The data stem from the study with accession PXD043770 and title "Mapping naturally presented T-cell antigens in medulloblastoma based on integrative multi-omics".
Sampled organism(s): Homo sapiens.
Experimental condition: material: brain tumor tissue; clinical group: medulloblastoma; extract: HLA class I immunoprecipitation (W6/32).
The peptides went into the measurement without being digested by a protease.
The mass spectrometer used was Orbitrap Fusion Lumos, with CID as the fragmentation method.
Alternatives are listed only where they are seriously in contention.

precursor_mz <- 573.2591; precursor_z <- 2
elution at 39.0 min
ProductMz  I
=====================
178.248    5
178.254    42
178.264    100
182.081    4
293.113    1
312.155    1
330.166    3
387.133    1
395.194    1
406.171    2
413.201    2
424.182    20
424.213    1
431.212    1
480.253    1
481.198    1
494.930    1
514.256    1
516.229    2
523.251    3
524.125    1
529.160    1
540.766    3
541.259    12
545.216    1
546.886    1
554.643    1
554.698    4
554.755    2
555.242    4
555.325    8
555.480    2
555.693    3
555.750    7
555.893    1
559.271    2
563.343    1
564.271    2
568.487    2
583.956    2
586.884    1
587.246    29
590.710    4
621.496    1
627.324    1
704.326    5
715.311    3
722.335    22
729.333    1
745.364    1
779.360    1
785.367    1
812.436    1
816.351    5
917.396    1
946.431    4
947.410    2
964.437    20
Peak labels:
182.081	y1
424.182	y4
587.246	y5
715.311	y6
816.351	y7
917.396	y8
330.166	b3
431.212	b4
559.271	b5
722.335	b6
779.360	b7
964.437	b9
293.113	y2-NH3
406.171	y4-H2O
312.155	b3-H2O
413.201	b4-H2O
541.259	b5-H2O
704.326	b6-H2O
946.431	b9-H2O
947.410	b9-NH3
Top candidate: EVTTQYGGQY
Est. probability: 0.99
Chemical formula: C50H72N12O19
Monoisotopic mass: 1144.5037 Da
Intensity explained: 39%
Backbone bonds with an ion: 7 of 9
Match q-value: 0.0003
From protein: Acylamino-acid-releasing enzyme (APEH, P13798)
Residues: 34-43
Organism: Homo sapiens
Observed mass: 1144.504 Da